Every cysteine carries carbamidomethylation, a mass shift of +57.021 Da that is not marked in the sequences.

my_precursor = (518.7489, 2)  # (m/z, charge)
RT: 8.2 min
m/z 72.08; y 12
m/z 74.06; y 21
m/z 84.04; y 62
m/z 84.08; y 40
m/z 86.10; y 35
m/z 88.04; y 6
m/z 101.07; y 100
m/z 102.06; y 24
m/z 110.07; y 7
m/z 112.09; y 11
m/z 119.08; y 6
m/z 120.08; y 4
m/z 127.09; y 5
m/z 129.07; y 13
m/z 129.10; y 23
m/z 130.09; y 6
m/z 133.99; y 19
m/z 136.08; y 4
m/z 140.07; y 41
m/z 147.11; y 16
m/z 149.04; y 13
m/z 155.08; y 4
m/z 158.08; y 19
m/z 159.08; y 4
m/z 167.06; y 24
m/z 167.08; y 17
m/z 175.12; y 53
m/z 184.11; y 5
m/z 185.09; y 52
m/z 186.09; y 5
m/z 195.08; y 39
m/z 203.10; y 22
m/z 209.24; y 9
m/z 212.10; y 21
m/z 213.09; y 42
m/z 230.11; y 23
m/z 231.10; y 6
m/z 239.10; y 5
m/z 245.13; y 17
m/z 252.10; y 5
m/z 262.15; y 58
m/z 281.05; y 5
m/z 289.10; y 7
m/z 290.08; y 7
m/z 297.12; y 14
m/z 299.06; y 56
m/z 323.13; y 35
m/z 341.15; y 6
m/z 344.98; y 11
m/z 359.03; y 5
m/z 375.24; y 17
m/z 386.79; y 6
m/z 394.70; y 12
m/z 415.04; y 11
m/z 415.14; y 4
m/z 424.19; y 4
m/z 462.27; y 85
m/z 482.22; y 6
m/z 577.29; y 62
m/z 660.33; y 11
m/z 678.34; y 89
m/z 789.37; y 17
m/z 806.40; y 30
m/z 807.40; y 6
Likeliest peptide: ETQTDSISR (confident, 99%)
Mods: none; Calculated mass: 1035.4833 Da; Share of listed intensity explained: 59%; Backbone bonds with an ion: 7 of 8; From protein: Protein phosphatase 1 regulatory subunit 12A (PPP1R12A, O14974); Observed mass: 1035.483 Da
Peak identities:
74.06,T immonium
84.04,E-H2O immonium
86.10,L/I immonium
88.04,D immonium
101.07,Q immonium
102.06,a1
112.09,R-NH3 immonium
175.12,y1
203.10,a2
212.10,internal TQ-H2O
213.09,b2-H2O
230.11,internal TQ
231.10,b2
245.13,y2-NH3
262.15,y2
341.15,b3-H2O
375.24,y3
394.70,y7-H2O++
462.27,y4
577.29,y5
660.33,y6-H2O
678.34,y6
789.37,y7-NH3
806.40,y7

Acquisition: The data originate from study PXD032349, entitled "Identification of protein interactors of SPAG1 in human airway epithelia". Material from Homo sapiens was analysed. Cleaved with trypsin. For these measurements the instrument was Q Exactive HF and fragmentation was done by HCD.